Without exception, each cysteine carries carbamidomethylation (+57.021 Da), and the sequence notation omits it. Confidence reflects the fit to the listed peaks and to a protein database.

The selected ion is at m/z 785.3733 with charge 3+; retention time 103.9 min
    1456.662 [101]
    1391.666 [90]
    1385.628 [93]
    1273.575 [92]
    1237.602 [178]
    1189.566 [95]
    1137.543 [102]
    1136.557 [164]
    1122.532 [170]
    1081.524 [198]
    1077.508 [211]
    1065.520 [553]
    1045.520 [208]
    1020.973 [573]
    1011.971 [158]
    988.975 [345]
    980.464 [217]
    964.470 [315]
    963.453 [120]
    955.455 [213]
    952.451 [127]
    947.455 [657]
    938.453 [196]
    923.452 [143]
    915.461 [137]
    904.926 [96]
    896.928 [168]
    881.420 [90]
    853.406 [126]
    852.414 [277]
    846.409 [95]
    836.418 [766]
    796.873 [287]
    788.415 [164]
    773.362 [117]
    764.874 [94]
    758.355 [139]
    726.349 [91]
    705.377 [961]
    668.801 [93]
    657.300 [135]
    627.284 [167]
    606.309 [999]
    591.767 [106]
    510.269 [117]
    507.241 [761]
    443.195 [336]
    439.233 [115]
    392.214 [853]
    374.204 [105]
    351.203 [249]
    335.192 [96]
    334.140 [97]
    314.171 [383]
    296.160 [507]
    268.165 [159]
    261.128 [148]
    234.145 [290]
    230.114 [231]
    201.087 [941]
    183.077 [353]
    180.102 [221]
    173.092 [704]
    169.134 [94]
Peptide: EALM(ox)TTVHAM(ox)TATQMVVDGTSK (confidence 99%)
Calculated mass: 2353.0964 Da
Mass error: +0.7 ppm
Matched intensity: 76%
Source protein: Glyceraldehyde-3-phosphate dehydrogenase (GAP, D7FSU9)
Position in protein: 214-235
Precursor neutral mass: 2353.098 Da
Order taken from the database: E1-A2, H8-M10, S21-K22
Ions assigned: 173.092 -> a2+, 183.077 -> b2-H2O+, 201.087 -> b2+, 230.114 -> int(TQ), 234.145 -> y2+, 261.128 -> int(LM(ox)), 296.160 -> b3-H2O+, 314.171 -> b3+, 335.192 -> y3+, 374.204 -> y4-H2O+, 392.214 -> y4+, 439.233 -> int(TTVH), 443.195 -> b4-H2O+, 507.241 -> y5+, 606.309 -> y6+, 705.377 -> y7+, 764.874 -> y15-CH4SO++, 796.873 -> y15++, 836.418 -> y8+, 846.409 -> y16++, 881.420 -> b8-H2O+, 896.928 -> y17++, 915.461 -> y18-CH4SO++, 938.453 -> y18-H2O++, 947.455 -> y18++, 952.451 -> b9-H2O+, 964.470 -> y9+, 988.975 -> y19-CH4SO++, 1011.971 -> y19-H2O++, 1020.973 -> y19++, 1045.520 -> y20-CH4SO++, 1065.520 -> y10+, 1077.508 -> y20++, 1136.557 -> y11+, 1237.602 -> y12+

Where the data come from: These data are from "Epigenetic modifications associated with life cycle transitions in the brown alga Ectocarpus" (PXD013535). Biological source: Ectocarpus siliculosus. Conditions of this sample: strain: Ec32; material: histones from isolated nuclei; extract: acid-extracted histones, SDS-PAGE gel band, protease digest. Enzyme used for proteolysis: trypsin. Instrument used: Q Exactive HF-X. Fragmentation used: HCD.